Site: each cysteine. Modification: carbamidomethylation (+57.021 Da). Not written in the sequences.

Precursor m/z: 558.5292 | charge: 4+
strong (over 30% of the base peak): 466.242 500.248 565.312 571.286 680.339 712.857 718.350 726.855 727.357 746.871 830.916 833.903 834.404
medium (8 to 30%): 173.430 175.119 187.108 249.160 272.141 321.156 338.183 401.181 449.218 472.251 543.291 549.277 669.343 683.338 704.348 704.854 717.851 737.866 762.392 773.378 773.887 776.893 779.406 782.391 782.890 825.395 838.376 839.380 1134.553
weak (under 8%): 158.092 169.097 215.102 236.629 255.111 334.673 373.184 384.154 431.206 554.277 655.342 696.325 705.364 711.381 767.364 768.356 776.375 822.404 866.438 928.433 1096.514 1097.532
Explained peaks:
y1: 175.119
y2: 338.183
y3: 466.242
y4: 565.312
y5: 680.339
y6: 779.406
y7: 866.438
y10: 1134.553
y12++: 746.871
y13++: 782.391
y14++: 830.916
y14+++: 554.277
b3: 401.181
b4: 500.248
b5: 571.286
b6++: 334.673
b9++: 549.277
b12++: 683.338
b13++: 726.855
b15++: 833.903
y1-NH3: 158.092
y2-NH3: 321.156
y3-NH3: 449.218
y12-H2O++: 737.866
y13-H2O++: 773.378
y14-NH3++: 822.404
b2-NH3: 255.111
b3-NH3: 384.154
b13-H2O++: 717.851
b13-NH3++: 718.350
b15-NH3++: 825.395
a3: 373.184
a4: 472.251
a5: 543.291
internal AP: 169.097
internal SV: 187.108
internal VD: 215.102
b13++ M+1: 727.357
y13-H2O++ M+1: 773.887
y13++ M+1: 782.890
b15++ M+1: 834.404
Peptide: DREVAPAW(ox)RPNGSVDVQYR
Confidence: fair

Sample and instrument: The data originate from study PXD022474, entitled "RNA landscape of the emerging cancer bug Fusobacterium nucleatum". Species sampled: Fusobacterium nucleatum subsp. nucleatum ATCC 23726. Sample details: strain: ATCC 23726. The protease used was trypsin. Instrument: Orbitrap Fusion; fragmentation: HCD.